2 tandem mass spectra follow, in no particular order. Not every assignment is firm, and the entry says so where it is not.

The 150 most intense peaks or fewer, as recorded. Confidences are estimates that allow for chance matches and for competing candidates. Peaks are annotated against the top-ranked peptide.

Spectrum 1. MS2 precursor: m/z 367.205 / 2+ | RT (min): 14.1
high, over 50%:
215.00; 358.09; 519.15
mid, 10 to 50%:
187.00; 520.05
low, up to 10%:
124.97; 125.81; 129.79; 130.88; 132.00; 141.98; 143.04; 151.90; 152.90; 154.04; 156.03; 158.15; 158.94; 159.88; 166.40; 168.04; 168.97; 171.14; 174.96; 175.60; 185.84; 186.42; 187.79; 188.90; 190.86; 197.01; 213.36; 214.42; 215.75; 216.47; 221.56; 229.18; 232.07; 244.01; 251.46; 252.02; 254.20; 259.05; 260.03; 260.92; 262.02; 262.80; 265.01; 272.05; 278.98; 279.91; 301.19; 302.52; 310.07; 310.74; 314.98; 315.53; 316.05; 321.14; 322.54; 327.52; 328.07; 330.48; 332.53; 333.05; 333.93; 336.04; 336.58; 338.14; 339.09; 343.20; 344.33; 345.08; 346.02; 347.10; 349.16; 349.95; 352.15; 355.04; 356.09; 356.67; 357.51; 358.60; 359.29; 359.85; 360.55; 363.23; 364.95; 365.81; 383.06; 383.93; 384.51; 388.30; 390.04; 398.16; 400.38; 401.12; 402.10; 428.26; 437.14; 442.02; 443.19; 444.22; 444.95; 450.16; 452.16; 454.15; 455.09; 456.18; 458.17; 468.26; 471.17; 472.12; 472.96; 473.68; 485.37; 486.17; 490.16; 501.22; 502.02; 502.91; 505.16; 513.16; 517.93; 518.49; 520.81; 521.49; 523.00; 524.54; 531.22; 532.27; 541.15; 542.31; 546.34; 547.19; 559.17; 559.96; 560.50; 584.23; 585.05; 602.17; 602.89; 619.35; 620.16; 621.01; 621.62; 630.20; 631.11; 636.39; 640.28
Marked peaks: no assignments
Hits: not identified

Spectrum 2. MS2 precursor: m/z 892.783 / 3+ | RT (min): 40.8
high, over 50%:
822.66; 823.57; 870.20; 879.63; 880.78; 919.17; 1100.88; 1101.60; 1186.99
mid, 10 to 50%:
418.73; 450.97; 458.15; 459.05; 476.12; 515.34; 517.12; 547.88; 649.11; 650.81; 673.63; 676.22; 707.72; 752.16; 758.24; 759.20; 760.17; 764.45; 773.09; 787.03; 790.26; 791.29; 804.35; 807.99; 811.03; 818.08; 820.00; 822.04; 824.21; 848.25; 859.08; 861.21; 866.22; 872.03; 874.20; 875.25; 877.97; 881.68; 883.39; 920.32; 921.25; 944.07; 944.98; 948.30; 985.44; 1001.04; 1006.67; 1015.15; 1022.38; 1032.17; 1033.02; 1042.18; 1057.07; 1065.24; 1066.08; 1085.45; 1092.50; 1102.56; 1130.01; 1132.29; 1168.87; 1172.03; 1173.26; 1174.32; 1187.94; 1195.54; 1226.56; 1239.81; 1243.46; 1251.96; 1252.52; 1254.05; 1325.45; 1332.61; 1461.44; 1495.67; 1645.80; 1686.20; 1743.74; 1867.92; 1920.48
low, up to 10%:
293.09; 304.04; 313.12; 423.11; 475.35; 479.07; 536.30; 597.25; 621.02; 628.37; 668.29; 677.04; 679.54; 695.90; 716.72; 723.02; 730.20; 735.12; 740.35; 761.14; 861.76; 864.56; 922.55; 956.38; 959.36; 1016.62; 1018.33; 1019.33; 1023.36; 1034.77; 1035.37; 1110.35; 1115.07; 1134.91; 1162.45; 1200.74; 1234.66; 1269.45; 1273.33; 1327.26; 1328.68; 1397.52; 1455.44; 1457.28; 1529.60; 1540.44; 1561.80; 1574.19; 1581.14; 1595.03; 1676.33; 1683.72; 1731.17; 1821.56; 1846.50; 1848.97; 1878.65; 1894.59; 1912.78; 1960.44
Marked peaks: [(304.04, "y2 +ER"), (476.12, "y4 +GD"), (676.22, "y6 +EA"), (790.26, "y7 +N"), (919.17, "y8 +E"), (1032.17, "y9 +I"), (822.04, "y15++"), (1743.74, "y16 +T"), (1273.33, "y23++"), (673.63, "b12++"), (822.66, "b15++ +SLV"), (879.63, "b16++ +I"), (944.07, "b17++ +E"), (1001.04, "b18++ +N"), (1100.88, "b20++ +EA"), (1186.99, "b22++ +GD"), (1251.96, "b23++ +E"), (707.72, "b13-H2O++ or y13-H2O++"), (764.45, "b14-H2O++ or y14-H2O++"), (1226.56, "b11-H2O or y11-H2O"), (677.04, "y6 isotope"), (791.29, "y7 isotope"), (920.32, "y8 isotope"), (1033.02, "y9 isotope")]
Hits:
#1 MSLDHHIVTPLTSLVIENEAGDER (0.99)
Share of listed intensity explained: 29% | Backbone bonds with an ion: 11 of 23 | From protein: Inter-alpha-trypsin inhibitor heavy chain H2 (ITIH2, P19823) | Cleavage: one end was not made by the enzyme

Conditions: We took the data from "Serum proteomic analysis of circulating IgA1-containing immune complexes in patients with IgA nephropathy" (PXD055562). Sampled organism(s): Homo sapiens. The study asks which serum proteins travel with IgA1 in circulating immune complexes in IgA nephropathy. Serum IgA1 from patients and healthy controls was purified and separated by size exclusion chromatography into three molecular forms: immune complexes, polymeric IgA1 and monomeric IgA1. Each form was proteolytically digested and its proteome profiled by LC-MS. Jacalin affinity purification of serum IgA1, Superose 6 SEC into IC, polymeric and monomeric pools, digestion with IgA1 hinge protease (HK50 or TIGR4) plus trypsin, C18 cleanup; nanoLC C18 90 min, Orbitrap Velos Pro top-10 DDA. Cleaved with trypsin. Mass spectrometer used: LTQ Orbitrap Velos. Expect fragment mass errors of up to 0.5 m/z.